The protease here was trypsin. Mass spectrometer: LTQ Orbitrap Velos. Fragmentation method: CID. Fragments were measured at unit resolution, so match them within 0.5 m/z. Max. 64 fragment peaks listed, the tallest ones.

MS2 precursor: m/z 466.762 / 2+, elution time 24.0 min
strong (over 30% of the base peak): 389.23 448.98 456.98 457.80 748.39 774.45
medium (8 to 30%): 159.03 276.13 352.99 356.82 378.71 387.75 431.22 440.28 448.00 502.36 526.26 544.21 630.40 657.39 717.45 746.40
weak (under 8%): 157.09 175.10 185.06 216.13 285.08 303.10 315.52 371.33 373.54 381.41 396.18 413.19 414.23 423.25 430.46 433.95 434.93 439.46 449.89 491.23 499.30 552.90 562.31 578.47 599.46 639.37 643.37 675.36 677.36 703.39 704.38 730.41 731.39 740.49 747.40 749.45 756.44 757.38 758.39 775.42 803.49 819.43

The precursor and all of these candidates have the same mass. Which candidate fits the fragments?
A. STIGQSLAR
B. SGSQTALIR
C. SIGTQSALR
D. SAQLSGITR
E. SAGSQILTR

Option E. A count of matched b and y ions gives 3 for A, 3 for B, 4 for C, 10 for D and 17 for E.

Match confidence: secure, 99%
Peak identities: 175.10 [y1], 276.13 [y2], 389.23 [y3], 502.36 [y4], 630.40 [y5], 717.45 [y6], 774.45 [y7], 387.75 [y7++], 159.03 [b2], 216.13 [b3], 303.10 [b4], 431.22 [b5], 544.21 [b6], 657.39 [b7], 758.39 [b8], 157.09 [y1-H2O], 371.33 [y3-H2O], 756.44 [y7-H2O], 378.71 [y7-H2O++], 285.08 [b4-H2O], 413.19 [b5-H2O], 526.26 [b6-H2O], 639.37 [b7-H2O], 740.49 [b8-H2O], 730.41 [a8], 457.80 [precursor-H2O++], 775.42 [y7 iso1]